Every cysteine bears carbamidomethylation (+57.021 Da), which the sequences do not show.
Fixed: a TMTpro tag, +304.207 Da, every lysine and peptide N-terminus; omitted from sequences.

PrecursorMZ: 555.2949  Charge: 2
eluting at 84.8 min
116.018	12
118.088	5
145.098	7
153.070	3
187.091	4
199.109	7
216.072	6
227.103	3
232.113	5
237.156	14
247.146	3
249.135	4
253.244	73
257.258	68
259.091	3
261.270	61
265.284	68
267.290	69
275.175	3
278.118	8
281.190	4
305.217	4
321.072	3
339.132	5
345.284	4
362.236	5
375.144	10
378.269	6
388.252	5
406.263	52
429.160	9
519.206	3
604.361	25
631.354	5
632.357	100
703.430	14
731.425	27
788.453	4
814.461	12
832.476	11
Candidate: TPEVTCV
Confidence: fairly high, 95%
Precursor error: -0.6 ppm
Cleavages seen: 5 of 6
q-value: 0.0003
Neutral mass: 1108.575 Da
Order not fixed by the main ion series: P2-E3
What each peak is:
y1 118.088
y2 278.118
cleaved tag 305.217
a1 378.269
b1 406.263
a3 604.361
b3 632.357
a4 703.430
b4 731.425
b5-H2O 814.461
b5 832.476

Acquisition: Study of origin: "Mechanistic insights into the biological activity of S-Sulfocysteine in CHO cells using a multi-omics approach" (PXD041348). The biological source of the sample is Cricetulus griseus. The sample: run type: fraction series; strain: CHO-K1 GS; material: cells; extract: tryptic peptides, high pH reversed-phase fraction; fraction: fraction 1. Enzyme used for proteolysis: trypsin. Spectra from timsTOF Pro.